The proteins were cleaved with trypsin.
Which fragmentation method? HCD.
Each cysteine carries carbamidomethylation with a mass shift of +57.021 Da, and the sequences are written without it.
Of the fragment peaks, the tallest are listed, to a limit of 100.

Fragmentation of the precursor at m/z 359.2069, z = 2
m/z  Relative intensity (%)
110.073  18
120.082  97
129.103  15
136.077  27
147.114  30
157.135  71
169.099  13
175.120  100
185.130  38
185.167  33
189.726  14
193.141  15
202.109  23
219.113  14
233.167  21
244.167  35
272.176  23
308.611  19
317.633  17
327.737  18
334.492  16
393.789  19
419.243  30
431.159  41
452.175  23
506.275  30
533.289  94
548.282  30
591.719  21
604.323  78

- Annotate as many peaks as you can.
  m/z 175.120: y1 +R
m/z 272.176: y2 +P
m/z 419.243: y3 +F
m/z 533.289: y4 +N
m/z 604.323: y5 +A
m/z 185.130: b2 +LA
m/z 157.135: a2
m/z 120.082: imm(F)

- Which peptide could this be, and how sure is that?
  LANFPR - high, 98%